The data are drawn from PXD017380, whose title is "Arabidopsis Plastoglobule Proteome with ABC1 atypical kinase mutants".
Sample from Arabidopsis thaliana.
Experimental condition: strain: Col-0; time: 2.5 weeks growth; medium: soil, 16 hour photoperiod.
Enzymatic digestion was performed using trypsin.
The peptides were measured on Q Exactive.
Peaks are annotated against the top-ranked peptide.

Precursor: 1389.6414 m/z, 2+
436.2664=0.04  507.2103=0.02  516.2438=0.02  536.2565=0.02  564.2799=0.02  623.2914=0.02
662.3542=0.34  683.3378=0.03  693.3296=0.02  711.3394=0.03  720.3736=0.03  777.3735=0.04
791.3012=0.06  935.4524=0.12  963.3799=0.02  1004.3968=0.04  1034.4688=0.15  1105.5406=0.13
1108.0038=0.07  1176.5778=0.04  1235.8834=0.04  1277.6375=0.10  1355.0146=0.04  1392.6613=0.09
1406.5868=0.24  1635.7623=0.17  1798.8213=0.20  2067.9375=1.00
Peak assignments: 516.2438 is internal PEAFA | 662.3542 is y6 | 683.3378 is a6 | 693.3296 is b6-H2O | 711.3394 is b6 | 777.3735 is y7 | 935.4524 is y9 | 1034.4688 is y20^2+ | 1105.5406 is y11 | 1108.0038 is y21^2+ | 1176.5778 is y12 | 1277.6375 is y13 | 1392.6613 is y14 | 1635.7623 is y16 | 1798.8213 is y17 | 2067.9375 is y20
Match: YLTGEFPGDYGWDTAGLSADPEAFAK
ID confidence: 0.90
Molecular formula: C128H176N28O42 | Intensity explained: 81% | Protein: Chlorophyll a-b binding protein 3, chloroplastic (LHCB3, Q9S7M0) | Taxon: Arabidopsis thaliana | Measured neutral mass: 2777.268 Da | Specificity: one end was not made by the enzyme | Order not shown by the fragments: Y1-E5, P7-D9, G11-W12, G16-L17, S18-A19, P21-K26